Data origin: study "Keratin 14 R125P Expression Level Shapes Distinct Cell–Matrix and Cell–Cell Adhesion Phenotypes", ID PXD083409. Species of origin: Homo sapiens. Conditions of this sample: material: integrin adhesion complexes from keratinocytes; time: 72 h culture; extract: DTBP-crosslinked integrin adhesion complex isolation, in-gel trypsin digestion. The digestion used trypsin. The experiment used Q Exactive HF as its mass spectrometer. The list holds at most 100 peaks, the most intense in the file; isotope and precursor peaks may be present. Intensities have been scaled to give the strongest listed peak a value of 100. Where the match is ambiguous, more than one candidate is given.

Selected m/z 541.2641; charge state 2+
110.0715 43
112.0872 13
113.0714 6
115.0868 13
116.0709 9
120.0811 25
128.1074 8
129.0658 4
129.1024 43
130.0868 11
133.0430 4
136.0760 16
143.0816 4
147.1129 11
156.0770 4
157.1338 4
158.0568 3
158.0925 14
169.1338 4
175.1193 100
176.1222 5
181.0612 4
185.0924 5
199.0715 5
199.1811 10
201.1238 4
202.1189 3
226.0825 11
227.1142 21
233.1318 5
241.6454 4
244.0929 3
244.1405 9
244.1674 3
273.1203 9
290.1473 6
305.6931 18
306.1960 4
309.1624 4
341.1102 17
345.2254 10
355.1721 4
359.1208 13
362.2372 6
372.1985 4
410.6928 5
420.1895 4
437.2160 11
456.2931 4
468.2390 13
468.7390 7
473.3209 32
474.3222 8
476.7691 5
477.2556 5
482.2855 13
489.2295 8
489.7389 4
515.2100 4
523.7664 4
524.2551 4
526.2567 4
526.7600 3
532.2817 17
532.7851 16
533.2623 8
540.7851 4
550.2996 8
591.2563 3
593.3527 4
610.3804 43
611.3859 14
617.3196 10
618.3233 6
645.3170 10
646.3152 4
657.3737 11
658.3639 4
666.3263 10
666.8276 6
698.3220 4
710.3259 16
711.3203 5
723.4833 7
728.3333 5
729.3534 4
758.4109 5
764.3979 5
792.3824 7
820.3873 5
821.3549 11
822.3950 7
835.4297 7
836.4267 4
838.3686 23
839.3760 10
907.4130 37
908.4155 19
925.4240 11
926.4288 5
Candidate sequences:
1. SRQC[+57.0215]IFDR, probability 99%
Monoisotopic mass: 1080.5135 Da; Matched intensity: 38%; Species: Homo sapiens
Fragment assignments:
  175.1193 y1
  290.1473 y2
  437.2160 y3
  550.2996 y4
  710.3259 y5
  244.1405 b2
  372.1985 b3
  645.3170 b5
  792.3824 b6
  907.4130 b7
  158.0925 y1-NH3
  273.1203 y2-NH3
  420.1895 y3-NH3
  532.2817 y4-H2O
  820.3873 y6-H2O
  821.3549 y6-NH3
  410.6928 y6-H2O++
  489.2295 y7-NH3++
  227.1142 b2-NH3
  355.1721 b3-NH3
  515.2100 b4-NH3
  617.3196 a5
  112.0872 imm R-NH3
  120.0811 imm F
  133.0430 imm C(cam)
  176.1222 y1 iso1
  618.3233 a5 iso1
  646.3152 b5 iso1
  908.4155 b7 iso1